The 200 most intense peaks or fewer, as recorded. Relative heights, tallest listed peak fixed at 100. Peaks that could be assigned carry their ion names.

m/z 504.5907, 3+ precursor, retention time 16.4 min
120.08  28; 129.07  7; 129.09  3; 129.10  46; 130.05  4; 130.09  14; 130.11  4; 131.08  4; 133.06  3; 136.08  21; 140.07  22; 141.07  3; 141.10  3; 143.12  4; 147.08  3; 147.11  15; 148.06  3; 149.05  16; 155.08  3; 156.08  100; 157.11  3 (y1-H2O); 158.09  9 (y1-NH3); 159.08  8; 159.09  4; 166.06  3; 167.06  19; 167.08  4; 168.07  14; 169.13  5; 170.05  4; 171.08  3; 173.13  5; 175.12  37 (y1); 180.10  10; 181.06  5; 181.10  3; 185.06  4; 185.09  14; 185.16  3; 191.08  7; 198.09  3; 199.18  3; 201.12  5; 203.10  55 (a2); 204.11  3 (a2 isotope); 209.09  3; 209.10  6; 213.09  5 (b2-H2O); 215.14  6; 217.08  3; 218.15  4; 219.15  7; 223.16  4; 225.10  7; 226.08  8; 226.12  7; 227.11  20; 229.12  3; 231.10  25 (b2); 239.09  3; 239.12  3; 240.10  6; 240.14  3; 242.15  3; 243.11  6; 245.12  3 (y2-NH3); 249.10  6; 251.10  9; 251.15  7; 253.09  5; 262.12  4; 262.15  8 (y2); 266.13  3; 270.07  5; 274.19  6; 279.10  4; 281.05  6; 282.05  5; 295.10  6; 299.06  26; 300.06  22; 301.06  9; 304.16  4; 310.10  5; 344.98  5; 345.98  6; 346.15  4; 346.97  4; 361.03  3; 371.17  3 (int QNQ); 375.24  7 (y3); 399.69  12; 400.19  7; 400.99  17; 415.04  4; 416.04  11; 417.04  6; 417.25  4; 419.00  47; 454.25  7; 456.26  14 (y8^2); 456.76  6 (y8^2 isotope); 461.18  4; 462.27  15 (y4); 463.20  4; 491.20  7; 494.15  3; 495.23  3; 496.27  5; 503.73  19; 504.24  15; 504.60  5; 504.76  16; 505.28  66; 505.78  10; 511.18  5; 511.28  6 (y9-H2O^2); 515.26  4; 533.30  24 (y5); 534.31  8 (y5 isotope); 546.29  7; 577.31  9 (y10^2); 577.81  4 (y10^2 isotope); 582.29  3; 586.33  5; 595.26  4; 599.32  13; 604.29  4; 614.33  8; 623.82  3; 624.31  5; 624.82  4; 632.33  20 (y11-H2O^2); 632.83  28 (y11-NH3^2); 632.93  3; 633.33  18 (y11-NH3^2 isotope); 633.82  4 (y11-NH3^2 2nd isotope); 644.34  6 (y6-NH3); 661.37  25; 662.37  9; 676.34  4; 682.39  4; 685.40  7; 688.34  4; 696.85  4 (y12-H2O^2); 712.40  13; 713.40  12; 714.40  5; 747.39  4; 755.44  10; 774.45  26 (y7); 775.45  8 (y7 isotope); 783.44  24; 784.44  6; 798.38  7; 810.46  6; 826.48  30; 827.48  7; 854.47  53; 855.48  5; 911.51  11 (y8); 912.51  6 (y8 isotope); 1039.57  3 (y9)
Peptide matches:
- TEQNQHLQASLSR | very high, 99%
PTMs: none | Calculated mass: 1510.7488 Da | Mass error: +1.0 ppm | Species: Mus musculus | Neutral mass: 1510.750 Da | Peptide ends: one end was not made by the enzyme | Stretches of unproven order: T1-E2, L7-Q8

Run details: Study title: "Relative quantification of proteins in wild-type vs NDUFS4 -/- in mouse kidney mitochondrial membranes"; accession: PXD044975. This sample is of Mus musculus origin. Recorded for this sample: material: kidney mitochondrial membranes; genotype: wild type; health: healthy; time: age 4-5 weeks. Protein cleavage by trypsin. Fragment spectra were generated by HCD and measured on Q Exactive HF.